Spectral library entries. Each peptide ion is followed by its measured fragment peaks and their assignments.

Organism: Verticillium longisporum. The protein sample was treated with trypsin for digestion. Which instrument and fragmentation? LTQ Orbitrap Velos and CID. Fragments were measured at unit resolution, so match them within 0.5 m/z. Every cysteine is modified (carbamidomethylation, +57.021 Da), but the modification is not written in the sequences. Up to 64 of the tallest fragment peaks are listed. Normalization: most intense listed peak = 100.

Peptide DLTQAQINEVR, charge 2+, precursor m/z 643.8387
<peaks>
201.3:5 (a(2))
229.1:8 (b(2))
230.2:3
274.3:18 (y(2))
284.1:2
312.3:6 (b(3)-H2O)
330.2:6 (b(3))
383.1:2
385.4:2
403.4:17 (y(3))
440.1:9 (b(4)-H2O)
458.3:6 (b(4))
470.5:6
479.5:8 (y(8)^2+)
494.3:2
499.3:3 (y(4)-H2O)
500.4:1
511.3:7 (b(5)-H2O)
512.3:13 (b(5)-NH3)
517.4:68 (y(4))
520.5:3
521.2:24
529.7:100 (y(9)^2+)
530.5:3
531.2:2
542.3:2
569.8:2
577.1:2
579.0:2
586.3:4 (y(10)^2+)
591.9:3
612.8:4
613.7:2
617.8:2
621.2:3
622.2:7
625.2:3
626.3:50
630.4:46 (y(5))
634.8:84 (precursor-H2O^2+)
635.5:9
657.2:7 (b(6))
740.4:2 (y(6)-H2O)
741.5:3 (y(6)-NH3)
752.4:9 (b(7)-H2O)
753.4:6
758.5:60 (y(6))
770.4:44 (b(7))
812.5:4 (y(7)-NH3)
829.5:69 (y(7))
866.4:4 (b(8)-H2O)
867.4:4 (b(8)-NH3)
883.9:2
884.6:9 (b(8))
940.2:3
957.7:29 (y(8))
995.3:5
996.5:6 (b(9)-NH3)
1013.5:23 (b(9))
1058.7:13 (y(9))
1077.5:3
1094.5:6 (b(10)-H2O)
1095.4:15 (b(10)-NH3)
1112.5:31 (b(10))
</peaks>
ID confidence: 99%

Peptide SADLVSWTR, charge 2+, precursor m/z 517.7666
<peaks>
159.2:3
175.1:4 (y(1))
187.1:4
234.1:3
254.2:3
274.2:11 (b(3))
276.1:22 (y(2))
353.0:4
359.2:6
387.1:15 (b(4))
402.9:3
409.4:4
444.5:5
449.1:3
450.3:5
455.1:100
455.8:29
456.9:9
458.0:8
462.5:15
464.6:9
465.6:4
467.9:9
472.4:5
473.4:5
474.3:4
477.1:4
479.2:5
480.4:6
485.5:8
486.3:35 (b(5))
489.2:4
490.8:9
499.2:15
500.2:28
501.2:10
503.2:21
505.1:9
505.7:11
506.5:8
508.1:18
508.9:25 (precursor-H2O^2+)
532.1:5
549.4:74 (y(4))
555.3:3 (b(6)-H2O)
572.2:4
573.3:10 (b(6))
592.0:4
622.5:14
623.4:5
647.0:4
648.4:50 (y(5))
668.6:4
674.9:8
682.1:87
683.1:17
726.3:5
741.2:5
759.1:6
761.4:10 (y(6))
805.3:4
806.4:11
860.5:6 (b(8))
876.6:26 (y(7))
</peaks>
ID confidence: 99%

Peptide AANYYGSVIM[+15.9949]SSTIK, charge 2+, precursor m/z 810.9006
<peaks>
276.2:22
288.2:12
374.2:13
376.2:13
378.3:20
448.4:29 (y(4))
487.4:20
495.0:18
520.3:12
535.5:13 (y(5))
566.3:41 (b(5)-NH3)
583.2:46 (b(5))
584.3:23 (b(5) 13C)
613.3:16
623.0:14
644.7:23
658.6:15
667.8:32
682.0:37 (y(6))
695.3:25
698.4:16
710.2:15 (b(7)-NH3)
729.3:20
735.3:20
737.2:28
738.3:13
746.0:15
747.2:35
761.4:13
764.5:12
768.7:13
776.5:15
779.1:23
782.3:19
788.4:64
792.5:100
793.6:61
795.5:83 (y(7))
796.6:30 (y(7) 13C)
798.3:38
799.1:34
801.6:34 (precursor-H2O^2+)
843.4:13
894.6:19 (y(8))
903.6:17
904.7:15
917.7:17
959.5:12
976.6:43
981.8:27
985.7:13
1015.7:26
1038.6:96 (y(10))
1086.5:24 (b(10))
1104.6:21
1126.5:14
1157.1:18
1173.7:20 (b(11))
1201.5:41 (y(11))
1234.8:13
1242.8:11
1288.7:11
1361.0:29
1474.5:40 (b(14))
</peaks>
ID confidence: 99%

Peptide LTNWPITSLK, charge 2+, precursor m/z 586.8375
<peaks>
187.1:2 (a(2))
215.2:8 (b(2))
262.3:2
273.1:5
283.3:3
301.1:7
311.3:4 (b(3)-H2O)
329.1:5 (b(3))
347.3:6 (y(3))
422.8:2
446.3:2
448.5:6 (y(4))
471.4:6
479.8:20 (y(8)^2+)
480.6:2
487.2:20 (a(4))
497.0:3
498.4:4 (b(4)-NH3)
505.3:2
505.9:3
513.3:4
514.7:3
515.3:23 (b(4))
530.3:14 (y(9)^2+)
538.9:2
541.2:2
547.4:6
548.7:2
559.9:4
561.4:3 (y(5))
566.3:2
568.6:7
569.4:6
574.0:4
575.0:5
577.9:61 (precursor-H2O^2+)
578.5:14
606.2:3
632.5:5
651.1:7
652.1:2
658.5:100 (y(6))
700.6:7
708.4:2 (b(6)-NH3)
717.4:2
725.4:4 (b(6))
731.6:3
757.6:3
765.1:22
766.1:8
769.9:2
826.4:5
844.5:39 (y(7))
860.5:3
865.4:3
911.5:3
958.5:53 (y(8))
959.6:2 (y(8) 13C)
988.6:5
1026.0:2
1026.7:2 (b(9))
1059.5:4
1069.5:4
1070.5:4
</peaks>
ID confidence: 99%

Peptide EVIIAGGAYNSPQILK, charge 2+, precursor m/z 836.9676
<peaks>
378.4:11
454.3:15
455.4:21 (b(4))
526.2:18 (b(5))
533.5:16
552.8:16
565.4:9 (b(6)-H2O)
575.5:13
583.2:15 (b(6))
586.5:9
598.4:20 (y(5))
666.3:30 (y(13)^2+)
683.1:9
684.5:10
685.5:38 (y(6))
690.7:8
703.0:9
711.1:21
715.9:16
719.0:14
723.3:28
727.3:8
735.5:12
755.3:29
756.0:39
758.7:8
773.6:10
779.3:17
782.5:27 (y(7)-NH3)
787.4:19
788.6:14
793.4:16
795.9:11
799.4:23 (y(7))
809.7:10
813.2:14
819.2:17
820.1:89
828.0:23 (precursor-H2O^2+)
874.5:9 (b(9))
893.1:13
918.0:16
945.3:21
946.3:12
962.6:68 (y(8))
988.3:31 (b(10))
989.0:11
1066.5:9
1075.6:28 (b(11))
1076.5:15 (b(11) 13C)
1090.6:27 (y(10))
1091.8:34
1132.8:9
1147.7:100 (y(11))
1148.7:17 (y(11) 13C)
1149.8:9
1179.8:10
1201.7:12 (y(12)-NH3)
1218.6:44 (y(12))
1231.9:8
1331.7:9 (y(13))
1413.5:17
1414.4:10
1526.5:26
</peaks>
ID confidence: 98%